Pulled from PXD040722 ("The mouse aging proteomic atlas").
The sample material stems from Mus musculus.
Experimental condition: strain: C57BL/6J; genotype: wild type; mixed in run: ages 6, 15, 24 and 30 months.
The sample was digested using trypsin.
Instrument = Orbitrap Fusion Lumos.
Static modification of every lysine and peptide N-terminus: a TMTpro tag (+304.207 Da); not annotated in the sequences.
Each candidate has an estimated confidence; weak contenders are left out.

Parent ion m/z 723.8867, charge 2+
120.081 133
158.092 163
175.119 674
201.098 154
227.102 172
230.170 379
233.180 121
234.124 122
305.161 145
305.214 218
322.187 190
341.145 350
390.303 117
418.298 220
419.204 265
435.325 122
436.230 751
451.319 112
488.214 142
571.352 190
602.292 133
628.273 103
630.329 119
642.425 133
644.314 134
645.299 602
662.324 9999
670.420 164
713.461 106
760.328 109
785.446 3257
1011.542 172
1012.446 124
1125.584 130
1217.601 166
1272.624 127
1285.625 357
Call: LH(+15.99)VDPENFR
ID confidence: fairly high, 90%
Molecular formula: C58[13C]7H100N16[15N]2O19
Error: +0.1 ppm
Share of listed intensity explained: 90%
Bond coverage: 7 of 8
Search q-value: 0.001
Neutral mass: 1445.759 Da
Interpreted peaks:
120.081	immonium F
158.092	y1-NH3
175.119	y1
227.102	PE internal
305.161	y2-NH3
305.214	whole tag
322.187	y2
341.145	PEN internal
390.303	a1
418.298	b1
419.204	y3-NH3
436.230	y3
488.214	PENF internal
571.352	b2
642.425	a3
644.314	y5-H2O
645.299	y5-NH3
662.324	y5
670.420	b3
760.328	y6-NH3
785.446	b4
1011.542	b6
1012.446	y8-NH3
1125.584	b7